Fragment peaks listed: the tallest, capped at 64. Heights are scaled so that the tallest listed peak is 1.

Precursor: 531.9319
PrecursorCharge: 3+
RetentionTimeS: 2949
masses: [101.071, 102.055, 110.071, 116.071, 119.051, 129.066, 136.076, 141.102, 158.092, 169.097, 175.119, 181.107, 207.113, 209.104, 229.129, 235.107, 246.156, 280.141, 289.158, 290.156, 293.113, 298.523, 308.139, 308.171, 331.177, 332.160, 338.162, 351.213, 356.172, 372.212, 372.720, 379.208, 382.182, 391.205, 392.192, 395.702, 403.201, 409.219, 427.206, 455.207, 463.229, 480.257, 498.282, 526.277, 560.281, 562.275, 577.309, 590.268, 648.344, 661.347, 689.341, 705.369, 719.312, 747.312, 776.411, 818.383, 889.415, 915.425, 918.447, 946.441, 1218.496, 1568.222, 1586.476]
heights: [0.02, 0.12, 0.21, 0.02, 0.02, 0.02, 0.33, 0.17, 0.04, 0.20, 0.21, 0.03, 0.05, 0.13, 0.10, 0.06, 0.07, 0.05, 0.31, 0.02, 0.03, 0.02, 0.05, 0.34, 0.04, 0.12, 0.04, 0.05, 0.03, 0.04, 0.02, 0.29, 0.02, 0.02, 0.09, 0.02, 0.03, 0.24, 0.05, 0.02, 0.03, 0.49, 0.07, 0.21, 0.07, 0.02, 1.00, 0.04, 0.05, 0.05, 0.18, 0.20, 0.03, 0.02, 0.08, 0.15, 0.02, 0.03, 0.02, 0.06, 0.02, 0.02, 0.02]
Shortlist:
1. VAHAFYEAGAPAYAR: very high
Formula: C74H104N20O20; Monoisotopic mass: 1592.7736 Da; Explained intensity: 92%; Bonds covered: 12 of 14; Order not shown by the fragments: V1-H3
Annotation: 101.071 is int. AG-CO, 102.055 is imm. E, 110.071 is imm. H, 129.066 is int. AG, 136.076 is imm. Y, 141.102 is int. AP-CO, 158.092 is y1-NH3, 169.097 is int. AP, 175.119 is y1, 181.107 is int. AH-CO, 207.113 is int. AY-CO, 209.104 is int. AH, 229.129 is y2-NH3, 235.107 is int. AY, 246.156 is y2, 280.141 is int. AHA, 289.158 is y5++, 293.113 is int. YE, 308.171 is b3, 332.160 is int. PAY, 351.213 is a4, 356.172 is int. HAF, 379.208 is b4, 392.192 is y3-NH3, 403.201 is int. APAY, 409.219 is y3, 427.206 is int. AHAF, 463.229 is y4-NH3, 480.257 is y4, 498.282 is a5, 526.277 is b5, 560.281 is y5-NH3, 577.309 is y5, 648.344 is y6, 661.347 is a6, 689.341 is b6, 705.369 is y7, 776.411 is y8, 818.383 is b7, 889.415 is b8, 918.447 is a9, 946.441 is b9

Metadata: The material is from Haloferax volcanii. The sample: material: cytoplasmic extract, nickel affinity eluate; extract: His6-tag co-affinity isolation, tryptic digest. Digest: trypsin. Run on LTQ Orbitrap Velos, fragmented with HCD.